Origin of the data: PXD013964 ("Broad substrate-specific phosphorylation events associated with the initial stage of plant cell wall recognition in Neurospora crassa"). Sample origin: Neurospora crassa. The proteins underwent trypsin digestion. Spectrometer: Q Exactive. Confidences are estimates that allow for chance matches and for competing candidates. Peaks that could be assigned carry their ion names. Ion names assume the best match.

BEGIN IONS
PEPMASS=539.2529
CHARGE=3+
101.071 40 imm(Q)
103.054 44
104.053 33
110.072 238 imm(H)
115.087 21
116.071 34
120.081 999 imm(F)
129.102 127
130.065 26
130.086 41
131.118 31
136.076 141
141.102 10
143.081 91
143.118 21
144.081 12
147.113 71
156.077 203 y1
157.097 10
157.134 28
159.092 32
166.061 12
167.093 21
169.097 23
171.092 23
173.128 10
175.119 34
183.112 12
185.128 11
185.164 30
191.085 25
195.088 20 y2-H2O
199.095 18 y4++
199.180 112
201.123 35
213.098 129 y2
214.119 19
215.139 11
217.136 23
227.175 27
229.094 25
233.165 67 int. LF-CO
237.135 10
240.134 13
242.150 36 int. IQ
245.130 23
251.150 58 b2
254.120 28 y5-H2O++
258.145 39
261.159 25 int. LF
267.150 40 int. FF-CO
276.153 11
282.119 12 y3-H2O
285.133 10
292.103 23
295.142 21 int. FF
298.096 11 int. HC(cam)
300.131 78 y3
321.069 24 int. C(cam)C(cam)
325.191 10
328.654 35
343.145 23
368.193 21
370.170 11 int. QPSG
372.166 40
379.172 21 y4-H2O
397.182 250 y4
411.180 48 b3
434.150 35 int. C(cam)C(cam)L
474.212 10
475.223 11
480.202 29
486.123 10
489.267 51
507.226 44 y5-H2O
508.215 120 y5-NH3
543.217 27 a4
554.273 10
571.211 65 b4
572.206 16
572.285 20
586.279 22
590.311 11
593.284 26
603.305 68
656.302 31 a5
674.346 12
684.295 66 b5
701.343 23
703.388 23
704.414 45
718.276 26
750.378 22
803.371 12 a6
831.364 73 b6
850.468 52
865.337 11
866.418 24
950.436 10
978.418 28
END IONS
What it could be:
1. IHC(cam)C(cam)LFFIQPSGH, probability 0.99
Formula: C73H106N20O18S2
Monoisotopic mass: 1614.7435 Da
Error: -4.1 ppm
Taxon: Neurospora crassa
Neutral mass: 1614.737 Da